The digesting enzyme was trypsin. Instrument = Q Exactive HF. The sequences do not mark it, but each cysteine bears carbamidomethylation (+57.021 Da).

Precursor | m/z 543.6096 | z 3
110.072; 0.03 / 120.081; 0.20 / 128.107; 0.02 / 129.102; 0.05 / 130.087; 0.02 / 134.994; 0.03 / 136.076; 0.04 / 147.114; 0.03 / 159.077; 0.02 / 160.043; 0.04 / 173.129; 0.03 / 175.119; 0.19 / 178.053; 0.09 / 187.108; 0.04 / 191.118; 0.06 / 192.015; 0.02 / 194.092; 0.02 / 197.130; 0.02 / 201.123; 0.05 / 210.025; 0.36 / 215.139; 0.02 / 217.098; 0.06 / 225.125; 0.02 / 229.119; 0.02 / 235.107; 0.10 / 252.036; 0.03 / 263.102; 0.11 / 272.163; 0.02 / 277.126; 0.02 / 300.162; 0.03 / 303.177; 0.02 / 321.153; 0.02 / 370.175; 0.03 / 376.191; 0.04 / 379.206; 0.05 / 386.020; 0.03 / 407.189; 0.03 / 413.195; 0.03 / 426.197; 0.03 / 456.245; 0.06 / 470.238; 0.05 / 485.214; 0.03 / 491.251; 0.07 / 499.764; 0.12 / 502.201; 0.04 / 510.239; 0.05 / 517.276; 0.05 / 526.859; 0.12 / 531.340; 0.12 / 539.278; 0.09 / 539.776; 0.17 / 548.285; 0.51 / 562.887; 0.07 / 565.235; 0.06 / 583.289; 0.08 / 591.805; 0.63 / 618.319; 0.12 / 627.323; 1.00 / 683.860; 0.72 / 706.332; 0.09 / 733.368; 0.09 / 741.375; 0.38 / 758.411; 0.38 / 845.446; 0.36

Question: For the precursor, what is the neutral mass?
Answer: 1627.807 Da. Working: subtract the proton mass 1.00728 from the m/z, then multiply by 3.

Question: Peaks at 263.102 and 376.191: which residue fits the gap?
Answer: Gap: 113.089 | Match: leucine or isoleucine (L/I) | Residue mass: 113.084

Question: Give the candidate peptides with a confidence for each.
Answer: FDIASPSHQDSLRR - very high

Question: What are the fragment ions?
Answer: 627.323 [y11++], 683.860 [y12++], 591.805 [y10++], 548.285 [y9++], 741.375 [y13++], 120.081 [imm(F)], 175.119 [y1], 539.776 [y9-NH3++], 531.340 [y4], 618.319 [y11-H2O++], 499.764 [y8++], 263.102 [b2], 235.107 [a2], 539.278 [y9-H2O++], 583.289 [y10-NH3++], 491.251 [y8-NH3++], 456.245 [y7++], 565.235 [internal-PSHQD], 201.123 [internal-SL], 379.206 [y6-NH3++], 376.191 [b3], 110.072 [imm(H)], 173.129 [internal-SL-CO], 159.077 [internal-AS], 272.163 [internal-IAS], 229.119 [internal-DI]

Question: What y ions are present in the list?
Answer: y1, y4, y7, y8, y9, y10, y11, y12 and y13.